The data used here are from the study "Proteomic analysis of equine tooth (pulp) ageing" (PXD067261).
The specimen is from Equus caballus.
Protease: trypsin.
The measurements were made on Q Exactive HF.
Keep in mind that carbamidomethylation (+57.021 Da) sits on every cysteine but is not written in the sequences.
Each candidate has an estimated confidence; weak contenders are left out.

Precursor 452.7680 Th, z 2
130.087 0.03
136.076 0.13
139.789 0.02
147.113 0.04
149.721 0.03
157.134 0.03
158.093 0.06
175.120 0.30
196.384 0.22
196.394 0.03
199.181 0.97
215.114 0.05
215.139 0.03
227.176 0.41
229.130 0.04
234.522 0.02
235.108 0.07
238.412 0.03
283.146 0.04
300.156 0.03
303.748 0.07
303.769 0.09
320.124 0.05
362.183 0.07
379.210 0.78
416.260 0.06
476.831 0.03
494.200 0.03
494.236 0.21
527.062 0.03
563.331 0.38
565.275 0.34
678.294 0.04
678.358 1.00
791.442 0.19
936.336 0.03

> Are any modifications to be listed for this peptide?
Nope.

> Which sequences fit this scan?
LLLADFGR
Match probability: 0.99

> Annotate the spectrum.
- 158.093: y1-NH3
- 175.120: y1
- 199.181: a2
- 215.114: y2-NH3
- 227.176: b2
- 300.156: int LAD
- 320.124: int DFG
- 362.183: y3-NH3
- 379.210: y3
- 494.236: y4
- 565.275: y5
- 678.358: y6
- 791.442: y7

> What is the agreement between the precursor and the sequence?
The calculated m/z equals 452.7662; accordingly, the error equals +4.0 ppm.